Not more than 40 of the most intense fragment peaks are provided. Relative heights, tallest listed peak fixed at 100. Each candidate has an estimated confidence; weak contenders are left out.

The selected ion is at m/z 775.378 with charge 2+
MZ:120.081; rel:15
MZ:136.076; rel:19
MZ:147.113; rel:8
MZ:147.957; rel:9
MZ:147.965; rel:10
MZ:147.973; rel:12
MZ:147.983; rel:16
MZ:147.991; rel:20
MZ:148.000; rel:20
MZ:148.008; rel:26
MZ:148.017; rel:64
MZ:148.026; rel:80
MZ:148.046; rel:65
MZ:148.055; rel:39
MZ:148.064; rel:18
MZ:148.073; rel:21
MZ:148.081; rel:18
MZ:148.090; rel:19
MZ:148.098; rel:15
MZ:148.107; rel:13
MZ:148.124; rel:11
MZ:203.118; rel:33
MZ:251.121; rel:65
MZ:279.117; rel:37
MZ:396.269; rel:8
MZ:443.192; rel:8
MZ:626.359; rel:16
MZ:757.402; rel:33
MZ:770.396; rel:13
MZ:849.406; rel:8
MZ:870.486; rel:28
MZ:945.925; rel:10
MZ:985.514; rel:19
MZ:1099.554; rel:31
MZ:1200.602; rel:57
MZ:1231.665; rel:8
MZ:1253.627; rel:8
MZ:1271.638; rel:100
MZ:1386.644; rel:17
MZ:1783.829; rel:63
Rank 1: FMATNDLMTELQK[+8.0142], probability 99%
Modified residues: a heavy SILAC label on K13
Chemical formula: C60[13C]6H108N14[15N]2O22S2
Calculated monoisotopic mass: 1548.7408 Da
Backbone bonds with an ion: 8 of 12
From protein: Cullin-associated NEDD8-dissociated protein 1 (CAND1, Q86VP6)
Protein positions: 24-36
Precursor neutral mass: 1548.741 Da
Ions assigned:
m/z 396.269: y3 +LQK[+8.0142]
m/z 626.359: y5 +TE
m/z 757.402: y6 +M
m/z 870.486: y7 +L
m/z 985.514: y8 +D
m/z 1099.554: y9 +N
m/z 1200.602: y10 +T
m/z 1271.638: y11 +A
m/z 279.117: b2 +FM
m/z 1253.627: y11-H2O
m/z 251.121: a2
m/z 120.081: immonium F

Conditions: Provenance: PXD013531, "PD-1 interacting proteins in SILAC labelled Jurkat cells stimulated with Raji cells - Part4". Source organism: Homo sapiens. Sample details: strain: Jurkat T cells with heavy-labelled Raji B cells; material: PD-1-OST affinity-purified complexes from cell lysate; extract: Strep-Tactin affinity purification. Proteins were digested with trypsin. MS used: Orbitrap Fusion Lumos. These are deconvoluted peaks, so an ion of higher charge, the precursor included, can appear at its 1+ m/z.